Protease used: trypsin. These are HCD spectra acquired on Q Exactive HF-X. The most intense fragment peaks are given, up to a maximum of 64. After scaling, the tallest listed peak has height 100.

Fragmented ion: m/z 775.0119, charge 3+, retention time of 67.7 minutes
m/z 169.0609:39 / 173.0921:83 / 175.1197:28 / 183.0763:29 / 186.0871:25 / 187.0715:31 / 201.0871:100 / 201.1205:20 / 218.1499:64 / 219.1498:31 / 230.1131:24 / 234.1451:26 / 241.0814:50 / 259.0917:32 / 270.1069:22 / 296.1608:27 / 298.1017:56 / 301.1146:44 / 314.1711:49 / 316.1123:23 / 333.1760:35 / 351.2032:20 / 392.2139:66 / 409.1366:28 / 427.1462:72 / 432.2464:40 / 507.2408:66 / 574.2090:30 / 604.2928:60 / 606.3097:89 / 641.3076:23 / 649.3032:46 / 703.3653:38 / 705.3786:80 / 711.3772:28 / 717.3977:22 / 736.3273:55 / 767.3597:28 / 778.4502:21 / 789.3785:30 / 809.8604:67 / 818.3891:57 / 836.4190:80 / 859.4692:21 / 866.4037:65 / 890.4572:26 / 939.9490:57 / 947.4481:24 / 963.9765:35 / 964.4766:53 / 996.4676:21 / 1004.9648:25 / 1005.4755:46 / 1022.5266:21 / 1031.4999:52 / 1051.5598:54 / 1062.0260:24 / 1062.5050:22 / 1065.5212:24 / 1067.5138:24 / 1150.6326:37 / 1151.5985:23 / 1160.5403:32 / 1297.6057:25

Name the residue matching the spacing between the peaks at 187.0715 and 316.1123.
The difference is 129.0408, which corresponds to glutamate (E), residue mass 129.0426.

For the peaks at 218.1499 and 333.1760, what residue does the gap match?
gap=115.0261; residue=aspartate (D); residue mass=115.0269

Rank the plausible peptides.
EGEEFLFC[Propionamide]HEGGVDVGDVDAK [90%]

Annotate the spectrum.
* 218.1499 = y2
* 333.1760 = y3
* 432.2464 = y4
* 604.2928 = y6
* 703.3653 = y7
* 818.3891 = y8
* 1031.4999 = y11
* 1160.5403 = y12
* 1297.6057 = y13
* 649.3032 = y13++
* 736.3273 = y14++
* 809.8604 = y15++
* 866.4037 = y16++
* 187.0715 = b2
* 316.1123 = b3
* 201.1205 = y2-NH3
* 169.0609 = b2-H2O
* 298.1017 = b3-H2O
* 427.1462 = b4-H2O
* 574.2090 = b5-H2O
* 314.1711 = internal VDV

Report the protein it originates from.
ATP-citrate synthase (Esi_0175_0014, D7FN48), residues 135 to 155.